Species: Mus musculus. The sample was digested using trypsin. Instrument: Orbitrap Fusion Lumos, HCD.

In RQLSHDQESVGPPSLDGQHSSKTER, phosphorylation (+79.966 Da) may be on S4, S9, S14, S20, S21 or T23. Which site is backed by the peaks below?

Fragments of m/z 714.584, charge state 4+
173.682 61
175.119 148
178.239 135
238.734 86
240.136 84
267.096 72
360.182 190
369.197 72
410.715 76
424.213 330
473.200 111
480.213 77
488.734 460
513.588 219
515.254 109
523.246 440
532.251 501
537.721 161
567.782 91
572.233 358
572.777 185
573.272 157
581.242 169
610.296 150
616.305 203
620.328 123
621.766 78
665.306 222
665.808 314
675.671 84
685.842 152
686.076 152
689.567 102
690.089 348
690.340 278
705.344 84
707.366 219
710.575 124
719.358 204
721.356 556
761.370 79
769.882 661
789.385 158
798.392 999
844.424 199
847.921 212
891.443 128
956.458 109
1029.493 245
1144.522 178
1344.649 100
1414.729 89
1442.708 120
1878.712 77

Localization to S4 is in line with b7^2+ at 473.200, b8^2+ at 537.721 and y17^2+ at 891.443; localization to S9 is not. y13^2+ at 721.356, y14^2+ at 769.882 and y15^2+ at 798.392 will fit S4 but will not fit S14. Ion(s) y13^2+ at 721.356, y14^2+ at 769.882 and y15^2+ at 798.392: match for S4, no match for S20. The residue carrying it is S4: RQLS[Phospho]HDQESVGPPSLDGQHSSKTER.

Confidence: confident
Assignments: y1 at 175.119; b6-98^2+ at 360.182; b7-98^2+ at 424.213; b7^2+ at 473.200; b8-98^2+ at 488.734; y14^3+ at 513.588; y9^2+ at 515.254; b9-98^2+ at 532.251; b8^2+ at 537.721; b9-18^2+ at 572.233; y10^2+ at 572.777; b9^2+ at 581.242; b11-98^2+ at 610.296; y5 at 620.328; b10-18^2+ at 621.766; precursor-98^4+ at 690.089; y6-17 at 690.340; y6 at 707.366; b6-98 at 719.358; y13^2+ at 721.356; y14-17^2+ at 761.370; y14^2+ at 769.882; y15-18^2+ at 789.385; y15^2+ at 798.392; y7 at 844.424; y16^2+ at 847.921; y17^2+ at 891.443; y9 at 1029.493; y10 at 1144.522; y12 at 1344.649